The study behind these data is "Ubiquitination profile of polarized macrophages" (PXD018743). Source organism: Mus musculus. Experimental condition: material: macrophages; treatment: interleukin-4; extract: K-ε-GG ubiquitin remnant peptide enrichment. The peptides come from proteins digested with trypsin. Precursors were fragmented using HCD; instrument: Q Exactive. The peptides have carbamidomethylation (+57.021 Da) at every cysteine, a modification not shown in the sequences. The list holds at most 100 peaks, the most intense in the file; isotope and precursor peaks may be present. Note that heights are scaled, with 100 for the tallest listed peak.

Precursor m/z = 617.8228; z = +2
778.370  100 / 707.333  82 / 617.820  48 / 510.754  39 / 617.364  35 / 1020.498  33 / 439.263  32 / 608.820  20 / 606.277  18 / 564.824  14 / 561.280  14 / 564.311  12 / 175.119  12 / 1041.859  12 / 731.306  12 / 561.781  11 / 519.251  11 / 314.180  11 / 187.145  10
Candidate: LTK[+114.0429]ATSAASDR, near certain
Mods: a diglycine remnant of ubiquitin on K3
Calculated mass: 1233.6313 Da
Precursor error: -0.2 ppm
Source protein: ARL14 effector protein (Arl14ep, Q8BIX3)
Taxon: Mus musculus
Precursor neutral mass: 1233.631 Da
Order not shown by the fragments: A7-D10
Interpreted peaks: 175.119 y1+, 519.251 y5+, 606.277 y6+, 707.333 y7+, 778.370 y8+, 1020.498 y9+, 510.754 y9++, 561.280 y10++, 439.263 b3-H2O+, 187.145 a2+, 608.820 precursor-H2O++, 617.820 precursor++, 314.180 internal-K[+114.0429]A, 561.781 y10++ M+1